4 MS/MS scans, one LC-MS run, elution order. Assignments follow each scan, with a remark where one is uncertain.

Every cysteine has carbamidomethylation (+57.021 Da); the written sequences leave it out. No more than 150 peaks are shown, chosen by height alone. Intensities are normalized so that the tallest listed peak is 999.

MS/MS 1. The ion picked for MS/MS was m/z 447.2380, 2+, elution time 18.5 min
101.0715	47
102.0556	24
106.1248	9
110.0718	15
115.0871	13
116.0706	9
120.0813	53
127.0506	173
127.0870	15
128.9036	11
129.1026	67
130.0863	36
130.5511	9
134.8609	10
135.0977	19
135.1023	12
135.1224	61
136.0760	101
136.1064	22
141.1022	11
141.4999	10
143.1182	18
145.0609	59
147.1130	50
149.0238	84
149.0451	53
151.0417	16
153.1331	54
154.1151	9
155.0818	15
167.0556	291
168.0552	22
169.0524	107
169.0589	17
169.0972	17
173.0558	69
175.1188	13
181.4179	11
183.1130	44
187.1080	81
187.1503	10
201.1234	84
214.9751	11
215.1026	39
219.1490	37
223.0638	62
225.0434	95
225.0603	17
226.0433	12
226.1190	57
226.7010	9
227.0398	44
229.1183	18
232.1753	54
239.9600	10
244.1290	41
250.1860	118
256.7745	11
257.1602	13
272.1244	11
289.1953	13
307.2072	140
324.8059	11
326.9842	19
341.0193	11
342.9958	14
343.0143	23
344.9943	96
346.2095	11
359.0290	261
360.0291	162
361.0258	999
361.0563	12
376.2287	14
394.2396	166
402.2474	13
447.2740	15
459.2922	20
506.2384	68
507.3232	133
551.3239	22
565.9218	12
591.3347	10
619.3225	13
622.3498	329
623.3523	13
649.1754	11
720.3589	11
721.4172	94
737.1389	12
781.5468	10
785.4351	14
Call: unidentified

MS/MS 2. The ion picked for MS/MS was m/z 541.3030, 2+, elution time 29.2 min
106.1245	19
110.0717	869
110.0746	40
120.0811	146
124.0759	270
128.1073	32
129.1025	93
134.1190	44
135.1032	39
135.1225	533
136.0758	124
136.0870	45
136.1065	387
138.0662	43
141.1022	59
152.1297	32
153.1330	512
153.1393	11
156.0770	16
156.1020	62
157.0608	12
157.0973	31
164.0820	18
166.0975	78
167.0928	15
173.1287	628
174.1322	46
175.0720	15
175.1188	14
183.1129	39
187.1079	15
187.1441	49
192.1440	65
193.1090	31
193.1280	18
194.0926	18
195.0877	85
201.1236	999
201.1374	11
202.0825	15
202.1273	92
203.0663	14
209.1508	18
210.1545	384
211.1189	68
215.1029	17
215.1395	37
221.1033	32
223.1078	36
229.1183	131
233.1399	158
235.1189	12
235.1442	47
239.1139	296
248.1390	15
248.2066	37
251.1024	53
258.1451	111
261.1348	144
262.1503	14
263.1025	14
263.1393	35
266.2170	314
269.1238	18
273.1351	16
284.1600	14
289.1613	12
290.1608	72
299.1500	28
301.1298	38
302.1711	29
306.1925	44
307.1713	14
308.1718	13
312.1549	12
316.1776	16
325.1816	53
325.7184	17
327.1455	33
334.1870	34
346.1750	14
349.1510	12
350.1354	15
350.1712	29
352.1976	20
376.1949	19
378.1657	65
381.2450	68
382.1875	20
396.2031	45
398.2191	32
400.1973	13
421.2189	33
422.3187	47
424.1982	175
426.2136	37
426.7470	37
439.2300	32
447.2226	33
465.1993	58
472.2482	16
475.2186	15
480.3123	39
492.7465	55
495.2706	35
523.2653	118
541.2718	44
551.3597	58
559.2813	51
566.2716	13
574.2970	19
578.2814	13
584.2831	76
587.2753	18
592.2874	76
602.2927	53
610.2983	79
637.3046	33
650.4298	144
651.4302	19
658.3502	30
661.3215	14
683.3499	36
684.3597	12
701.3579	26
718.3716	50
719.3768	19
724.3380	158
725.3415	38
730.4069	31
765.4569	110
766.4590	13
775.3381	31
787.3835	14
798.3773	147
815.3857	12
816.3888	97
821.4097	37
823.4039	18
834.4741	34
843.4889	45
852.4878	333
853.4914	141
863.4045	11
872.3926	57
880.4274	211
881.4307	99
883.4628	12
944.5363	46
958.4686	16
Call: HTQRVRER (very weak, 25%)
What each peak is:
mz,ion
110.0717,Imm-H
175.1188,y1
211.1189,a2
221.1033,b2-H2O
239.1139,b2
523.2653,b4
843.4889,y6
944.5363,y7

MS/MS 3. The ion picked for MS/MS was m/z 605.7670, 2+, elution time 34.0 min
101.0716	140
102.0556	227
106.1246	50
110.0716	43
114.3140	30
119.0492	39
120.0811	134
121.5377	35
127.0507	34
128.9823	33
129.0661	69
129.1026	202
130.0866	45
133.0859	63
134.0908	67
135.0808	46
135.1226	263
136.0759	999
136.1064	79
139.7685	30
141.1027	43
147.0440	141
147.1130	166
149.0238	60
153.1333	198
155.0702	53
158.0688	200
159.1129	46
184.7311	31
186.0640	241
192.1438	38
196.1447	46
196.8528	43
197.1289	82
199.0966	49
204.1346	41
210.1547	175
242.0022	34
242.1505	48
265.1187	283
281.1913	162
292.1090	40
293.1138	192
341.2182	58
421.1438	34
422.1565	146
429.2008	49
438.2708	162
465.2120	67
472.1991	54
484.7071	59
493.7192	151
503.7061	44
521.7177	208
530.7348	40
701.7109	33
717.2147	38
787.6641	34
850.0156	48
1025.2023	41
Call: unidentified

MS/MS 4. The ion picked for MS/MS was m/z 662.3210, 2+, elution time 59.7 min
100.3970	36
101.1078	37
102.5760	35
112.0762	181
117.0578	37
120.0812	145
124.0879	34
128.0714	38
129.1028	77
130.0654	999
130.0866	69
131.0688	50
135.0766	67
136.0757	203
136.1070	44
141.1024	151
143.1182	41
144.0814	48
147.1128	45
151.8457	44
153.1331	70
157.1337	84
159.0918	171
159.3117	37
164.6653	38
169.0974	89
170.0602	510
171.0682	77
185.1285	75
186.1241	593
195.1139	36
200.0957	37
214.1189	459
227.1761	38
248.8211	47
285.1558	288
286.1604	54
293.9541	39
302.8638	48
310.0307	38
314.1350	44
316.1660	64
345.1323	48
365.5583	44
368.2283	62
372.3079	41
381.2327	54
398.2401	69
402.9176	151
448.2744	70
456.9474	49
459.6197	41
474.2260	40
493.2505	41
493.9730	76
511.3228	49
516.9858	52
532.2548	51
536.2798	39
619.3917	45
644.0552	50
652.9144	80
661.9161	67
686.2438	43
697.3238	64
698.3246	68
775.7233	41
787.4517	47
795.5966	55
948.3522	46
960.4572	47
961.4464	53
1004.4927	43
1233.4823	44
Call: none found

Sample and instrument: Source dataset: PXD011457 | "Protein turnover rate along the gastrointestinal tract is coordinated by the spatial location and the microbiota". This one is from Mus musculus. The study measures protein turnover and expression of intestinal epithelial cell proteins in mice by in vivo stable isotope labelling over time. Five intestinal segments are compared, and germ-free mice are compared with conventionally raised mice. The protease used was trypsin. Ions fragmented via HCD.